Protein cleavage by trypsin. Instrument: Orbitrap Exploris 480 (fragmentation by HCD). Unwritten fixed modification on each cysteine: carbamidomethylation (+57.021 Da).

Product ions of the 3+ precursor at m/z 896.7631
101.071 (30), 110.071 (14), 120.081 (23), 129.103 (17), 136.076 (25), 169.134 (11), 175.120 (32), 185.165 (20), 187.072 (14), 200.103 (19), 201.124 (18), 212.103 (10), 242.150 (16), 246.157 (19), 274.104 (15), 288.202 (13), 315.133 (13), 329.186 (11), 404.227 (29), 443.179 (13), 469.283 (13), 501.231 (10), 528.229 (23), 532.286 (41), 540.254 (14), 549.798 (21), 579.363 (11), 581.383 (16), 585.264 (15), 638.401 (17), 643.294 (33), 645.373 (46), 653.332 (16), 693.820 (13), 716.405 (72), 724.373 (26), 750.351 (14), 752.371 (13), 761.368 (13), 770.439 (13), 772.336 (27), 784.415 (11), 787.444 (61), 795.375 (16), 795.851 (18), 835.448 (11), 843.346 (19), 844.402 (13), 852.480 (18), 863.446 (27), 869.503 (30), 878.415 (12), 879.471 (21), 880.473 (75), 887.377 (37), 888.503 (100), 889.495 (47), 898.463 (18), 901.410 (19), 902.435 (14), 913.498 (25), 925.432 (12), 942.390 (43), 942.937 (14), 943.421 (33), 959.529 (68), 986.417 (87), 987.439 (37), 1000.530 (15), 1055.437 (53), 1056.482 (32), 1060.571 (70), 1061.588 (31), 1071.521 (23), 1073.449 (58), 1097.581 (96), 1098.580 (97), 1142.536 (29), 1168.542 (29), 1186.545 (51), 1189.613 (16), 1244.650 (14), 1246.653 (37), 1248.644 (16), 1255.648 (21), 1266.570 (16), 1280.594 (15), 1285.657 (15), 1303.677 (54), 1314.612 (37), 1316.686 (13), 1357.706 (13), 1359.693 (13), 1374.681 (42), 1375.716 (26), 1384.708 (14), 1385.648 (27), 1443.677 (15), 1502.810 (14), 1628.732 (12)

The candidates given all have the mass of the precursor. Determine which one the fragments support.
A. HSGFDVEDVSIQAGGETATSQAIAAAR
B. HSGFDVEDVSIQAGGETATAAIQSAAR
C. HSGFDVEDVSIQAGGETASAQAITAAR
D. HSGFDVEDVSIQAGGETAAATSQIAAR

The answer is B.

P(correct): 0.99
Annotated peaks:
101.071  imm(Q)
110.071  imm(H)
120.081  imm(F)
175.120  y1
187.072  int(GE)
200.103  int(QA)
201.124  int(SI)
242.150  int(IQ)
246.157  y2
315.133  int(AGGE)
329.186  int(SIQ)
404.227  y4
528.229  b10-H2O 2+
532.286  y5
643.294  b6
645.373  y6
716.405  y7
750.351  b15 2+
772.336  b7
787.444  y8
888.503  y9
959.529  y10
986.417  b9
1055.437  b10-H2O
1060.571  y11
1073.449  b10
1168.542  b11-H2O
1186.545  b11
1189.613  y12
1246.653  y13
1285.657  y14-H2O
1303.677  y14
1314.612  b12
1374.681  y15
1385.648  b13
1628.732  b16